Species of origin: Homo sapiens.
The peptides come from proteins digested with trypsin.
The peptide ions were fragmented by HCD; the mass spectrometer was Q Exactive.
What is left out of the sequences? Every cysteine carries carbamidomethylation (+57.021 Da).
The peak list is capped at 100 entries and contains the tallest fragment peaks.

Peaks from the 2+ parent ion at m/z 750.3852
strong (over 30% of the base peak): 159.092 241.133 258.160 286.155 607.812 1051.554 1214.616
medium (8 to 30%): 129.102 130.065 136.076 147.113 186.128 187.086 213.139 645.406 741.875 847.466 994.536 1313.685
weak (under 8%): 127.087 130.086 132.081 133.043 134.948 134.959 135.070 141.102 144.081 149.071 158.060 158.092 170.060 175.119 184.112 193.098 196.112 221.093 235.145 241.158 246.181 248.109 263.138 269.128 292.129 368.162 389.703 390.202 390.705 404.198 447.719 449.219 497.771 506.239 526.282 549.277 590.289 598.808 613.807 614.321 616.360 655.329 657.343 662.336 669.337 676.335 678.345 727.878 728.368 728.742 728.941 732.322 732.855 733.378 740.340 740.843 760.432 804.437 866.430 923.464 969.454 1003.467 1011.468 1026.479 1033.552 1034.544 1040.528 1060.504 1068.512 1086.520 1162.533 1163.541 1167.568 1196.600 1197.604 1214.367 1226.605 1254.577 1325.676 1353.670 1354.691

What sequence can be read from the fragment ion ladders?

With a charge of 2+, the precursor at m/z 750.3852 amounts to 1498.756 Da as a neutral molecule.

y ions in order from the C-terminus, measured from water plus a proton (19.018):
y1 147.113: +128.095 = K
y2 246.181: +99.068 = V
y ion 645.406: +399.225 = an unresolved gap
y ion 760.432: +115.026 = D
y ion 847.466: +87.034 = S
y ion 994.536: +147.070 = F
y ion 1051.554: +57.018 = G
y ion 1214.616: +163.062 = Y
y ion 1313.685: +99.069 = V
Spacing between the final y ion and MH+: 186.08 = W

b ladder, starting at 1.007 for a proton, read from the N-terminus:
b2 286.155: +285.148 = a gap that may be E + R, or V + W (this step gives no order)
b3 449.219: +163.064 = Y
b4 506.239: +57.020 = G
b6 740.340: +234.101 = a gap that may be A + Y, or F + S, or H + P (this step gives no order)
b8 1011.468: +271.128 = a gap that may be D + R (this step gives no order)
b ion 1167.568: +156.100 = a gap that may be R, or G + V (this step gives no order)
b ion 1353.670: +186.102 = a gap that may be S + V (this step gives no order)
From the last b ion up to MH+ less water: 128.08 = K

Across the two ladders, b 1011.468 to the complement of y 645.406: 156.10 = R
Across the two ladders, b 1167.568 to the complement of y 246.181: 87.02 = S

Result: WVYGFSDR<156.100>SVK, incomplete where a mass is shown.

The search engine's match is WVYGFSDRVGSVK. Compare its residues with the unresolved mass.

The gap of 156.100 is VG, calculated 156.090.
Whole peptide: calculated 1498.757 Da, measured 1498.756.

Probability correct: 99%
What each peak is:
y1-H2O: 129.102
y1-NH3: 130.086
immonium Y: 136.076
y1: 147.113
immonium W: 159.092
YG-CO internal: 193.098
YG internal: 221.093
VY-CO internal: 235.145
y2: 246.181
a2: 258.160
VY internal: 263.138
b2: 286.155
GFS internal: 292.129
YGF internal: 368.162
b3: 449.219
y9²⁺: 497.771
b4: 506.239
y10²⁺: 526.282
y11-H2O²⁺: 598.808
y11²⁺: 607.812
y6: 645.406
y12²⁺: 657.343
b6: 740.340
precursor-NH3²⁺: 741.875
y7: 760.432
y8: 847.466
y9: 994.536
b8: 1011.468
y10-H2O: 1033.552
y10: 1051.554
b10: 1167.568
y11-H2O: 1196.600
y11-H2O 13C: 1197.604
y11: 1214.616
y12: 1313.685
b12: 1353.670